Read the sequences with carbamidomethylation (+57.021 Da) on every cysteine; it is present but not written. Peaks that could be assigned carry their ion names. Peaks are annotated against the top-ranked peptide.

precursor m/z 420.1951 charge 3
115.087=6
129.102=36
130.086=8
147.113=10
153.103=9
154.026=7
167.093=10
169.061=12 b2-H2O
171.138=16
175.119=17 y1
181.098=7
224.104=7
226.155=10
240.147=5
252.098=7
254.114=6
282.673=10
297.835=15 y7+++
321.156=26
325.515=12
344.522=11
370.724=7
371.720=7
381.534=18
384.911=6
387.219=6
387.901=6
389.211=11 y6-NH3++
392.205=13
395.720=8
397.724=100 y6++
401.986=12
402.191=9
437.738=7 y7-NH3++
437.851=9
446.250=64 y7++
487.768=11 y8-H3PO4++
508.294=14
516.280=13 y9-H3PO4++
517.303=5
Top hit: EGT(+79.97)PPRTHQR
Probability: 99%
Could also be: none
Mods: phosphorylation on T3
Theoretical neutral mass: 1257.5615 Da
Error: +1.5 ppm
Matched intensity: 44%
Bonds covered: 3 of 9
Neutral mass: 1257.563 Da
Residues the ladder does not order: E1-T3, P5-Q9

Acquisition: Species listed for the study: Saccharomyces cerevisiae and Homo sapiens. Mass spectrometer: Orbitrap Fusion Lumos.